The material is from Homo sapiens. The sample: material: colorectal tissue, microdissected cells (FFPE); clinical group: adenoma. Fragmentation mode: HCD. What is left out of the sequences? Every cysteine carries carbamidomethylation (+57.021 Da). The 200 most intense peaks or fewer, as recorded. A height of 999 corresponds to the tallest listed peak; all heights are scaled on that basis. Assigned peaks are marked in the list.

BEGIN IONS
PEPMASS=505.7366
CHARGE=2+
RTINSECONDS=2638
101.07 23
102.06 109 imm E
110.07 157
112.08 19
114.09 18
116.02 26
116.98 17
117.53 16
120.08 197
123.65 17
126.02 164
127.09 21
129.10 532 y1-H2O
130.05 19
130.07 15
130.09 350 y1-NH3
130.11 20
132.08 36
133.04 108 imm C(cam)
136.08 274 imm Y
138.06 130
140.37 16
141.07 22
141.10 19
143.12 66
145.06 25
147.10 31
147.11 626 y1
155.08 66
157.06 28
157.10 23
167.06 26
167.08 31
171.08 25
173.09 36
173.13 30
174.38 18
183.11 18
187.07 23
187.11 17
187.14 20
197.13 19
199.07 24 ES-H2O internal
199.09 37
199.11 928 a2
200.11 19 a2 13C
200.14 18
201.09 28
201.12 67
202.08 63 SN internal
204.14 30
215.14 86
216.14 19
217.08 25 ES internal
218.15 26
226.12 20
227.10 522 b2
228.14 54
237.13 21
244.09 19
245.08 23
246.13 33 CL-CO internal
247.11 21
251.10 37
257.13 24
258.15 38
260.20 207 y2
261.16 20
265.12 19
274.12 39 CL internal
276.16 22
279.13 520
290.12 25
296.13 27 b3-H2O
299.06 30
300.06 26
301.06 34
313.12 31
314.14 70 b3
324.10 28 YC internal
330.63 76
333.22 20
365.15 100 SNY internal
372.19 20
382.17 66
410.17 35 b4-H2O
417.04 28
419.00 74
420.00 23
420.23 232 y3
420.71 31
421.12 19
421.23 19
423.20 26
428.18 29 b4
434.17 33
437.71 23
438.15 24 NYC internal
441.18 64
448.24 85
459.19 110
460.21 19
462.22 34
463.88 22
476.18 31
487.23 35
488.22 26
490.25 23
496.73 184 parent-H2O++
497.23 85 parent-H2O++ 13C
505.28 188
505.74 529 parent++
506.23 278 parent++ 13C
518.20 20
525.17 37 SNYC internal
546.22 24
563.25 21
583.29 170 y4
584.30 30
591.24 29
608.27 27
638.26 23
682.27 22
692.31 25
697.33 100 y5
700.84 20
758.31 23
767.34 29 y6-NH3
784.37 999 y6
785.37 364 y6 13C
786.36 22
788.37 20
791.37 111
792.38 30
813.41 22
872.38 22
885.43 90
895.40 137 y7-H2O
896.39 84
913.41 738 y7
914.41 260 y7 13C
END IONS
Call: PESNYCLK (secure, 99%)
Chemical formula: C43H67N11O15S
Calculated mass: 1009.4539 Da
Observed mass: 1009.459 Da
Stretches of unproven order: none